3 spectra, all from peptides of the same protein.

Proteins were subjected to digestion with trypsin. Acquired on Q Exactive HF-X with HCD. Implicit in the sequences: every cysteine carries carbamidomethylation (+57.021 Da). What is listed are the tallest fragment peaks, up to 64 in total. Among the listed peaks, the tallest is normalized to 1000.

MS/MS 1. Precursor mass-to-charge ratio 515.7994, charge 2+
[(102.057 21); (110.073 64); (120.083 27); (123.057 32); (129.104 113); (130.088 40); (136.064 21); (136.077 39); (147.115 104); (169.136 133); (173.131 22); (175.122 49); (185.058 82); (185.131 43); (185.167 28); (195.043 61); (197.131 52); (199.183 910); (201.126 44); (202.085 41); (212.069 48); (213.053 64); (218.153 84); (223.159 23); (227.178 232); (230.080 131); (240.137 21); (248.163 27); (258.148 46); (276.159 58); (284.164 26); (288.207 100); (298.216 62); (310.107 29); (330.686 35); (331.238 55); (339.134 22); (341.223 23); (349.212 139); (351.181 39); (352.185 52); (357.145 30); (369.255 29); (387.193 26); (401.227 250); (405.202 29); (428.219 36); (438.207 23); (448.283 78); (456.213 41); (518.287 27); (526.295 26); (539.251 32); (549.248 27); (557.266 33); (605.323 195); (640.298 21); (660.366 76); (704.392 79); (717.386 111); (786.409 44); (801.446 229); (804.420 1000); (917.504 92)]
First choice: IISGPDVTTK (prob. 0.99)
Labelled peaks: 147.115 is y1, 248.163 is y2, 349.212 is y3, 448.283 is y4, 660.366 is y6, 330.686 is y6^2, 717.386 is y7, 804.420 is y8, 917.504 is y9, 227.178 is b2, 129.104 is y1-18, 130.088 is y1-17, 786.409 is y8-18, 199.183 is a2, 173.131 is IS-28 internal, 201.126 is IS internal, 240.137 is ISG-18 internal, 258.148 is ISG internal, 357.145 is SGPD internal
Likely interfering peptide: DNPVSLEEK (2+, m/z 515.76): 230.080 is b2, 276.159 is y2, 405.202 is y3, 518.287 is y4, 605.323 is y5, 704.392 is y6, 801.446 is y7

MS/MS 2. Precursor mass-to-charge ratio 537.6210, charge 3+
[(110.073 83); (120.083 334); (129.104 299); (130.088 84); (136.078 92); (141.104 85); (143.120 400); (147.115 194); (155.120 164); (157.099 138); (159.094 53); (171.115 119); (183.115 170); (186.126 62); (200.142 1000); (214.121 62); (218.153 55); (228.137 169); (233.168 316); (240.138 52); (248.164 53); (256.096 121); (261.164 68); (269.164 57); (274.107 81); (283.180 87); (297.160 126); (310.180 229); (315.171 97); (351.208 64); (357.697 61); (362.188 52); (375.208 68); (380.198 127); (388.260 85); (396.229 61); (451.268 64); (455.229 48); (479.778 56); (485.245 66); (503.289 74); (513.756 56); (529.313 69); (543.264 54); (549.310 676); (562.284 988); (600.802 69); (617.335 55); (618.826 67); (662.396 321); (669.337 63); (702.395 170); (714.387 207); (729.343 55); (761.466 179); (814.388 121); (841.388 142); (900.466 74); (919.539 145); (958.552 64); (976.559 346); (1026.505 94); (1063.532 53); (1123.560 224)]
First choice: NIFIPGKGDVMEYK (prob. 0.99)
Labelled peaks: 147.115 is y1, 310.180 is y2, 669.337 is y5, 841.388 is y7, 485.245 is y8^2, 1026.505 is y9, 513.756 is y9^2, 1123.560 is y10, 562.284 is y10^2, 618.826 is y11^2, 228.137 is b2, 375.208 is b3, 129.104 is y1-18, 130.088 is y1-17, 200.142 is a2, 283.180 is PGK internal, 455.229 is PGKGD internal, 120.083 is Imm-F, 136.078 is Imm-Y
Likely interfering peptide: VGGTVLPGFTK (2+, m/z 538.32): 157.099 is b2, 214.121 is b3, 248.164 is y2, 315.171 is b4, 549.310 is y5, 662.396 is y6, 761.466 is y7, 919.539 is y9, 976.559 is y10

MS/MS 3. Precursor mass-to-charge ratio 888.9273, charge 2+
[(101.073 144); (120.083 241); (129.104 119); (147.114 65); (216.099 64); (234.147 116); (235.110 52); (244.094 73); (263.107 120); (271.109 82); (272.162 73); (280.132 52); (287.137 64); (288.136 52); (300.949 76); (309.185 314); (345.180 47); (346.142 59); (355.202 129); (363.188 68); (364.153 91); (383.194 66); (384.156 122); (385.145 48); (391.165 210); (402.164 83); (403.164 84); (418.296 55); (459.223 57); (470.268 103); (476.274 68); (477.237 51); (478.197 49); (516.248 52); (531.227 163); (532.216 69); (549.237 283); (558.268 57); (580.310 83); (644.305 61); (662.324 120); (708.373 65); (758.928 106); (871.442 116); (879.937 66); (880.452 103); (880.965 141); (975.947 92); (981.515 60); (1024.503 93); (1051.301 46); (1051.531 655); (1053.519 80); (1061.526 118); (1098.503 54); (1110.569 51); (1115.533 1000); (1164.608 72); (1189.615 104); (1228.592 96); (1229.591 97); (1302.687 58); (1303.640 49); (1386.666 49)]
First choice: FDQSAIPM(ox)YQTNFAK (prob. 0.99)
Labelled peaks: 147.114 is y1, 580.310 is y5, 708.373 is y6, 871.442 is y7, 1115.533 is y9, 558.268 is y9^2, 1228.592 is y10, 1386.666 is y12, 263.107 is b2, 391.165 is b3, 478.197 is b4, 549.237 is b5, 662.324 is b6, 129.104 is y1-18, 1051.531 is y9-64, 1098.503 is y9-17, 1164.608 is y10-64, 531.227 is b5-18, 532.216 is b5-17, 644.305 is b6-18, 235.110 is a2, 879.937 is precursor-18^2, 272.162 is SAI internal, 287.137 is QSA internal, 402.164 is DQSA internal, 101.073 is Imm-Q, 120.083 is Imm-F, 1229.591 is y10 M+1

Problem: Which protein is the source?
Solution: Ribonuclease J (rnj, A0A4R9CHE4, Carnobacterium divergens).

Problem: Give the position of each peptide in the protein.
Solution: FDQSAIPMYQTNFAK (163-177), NIFIPGKGDVMEYK (409-422), IISGPDVTTK (477-486).

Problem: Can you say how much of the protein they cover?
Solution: 39 of its 560 residues (7%).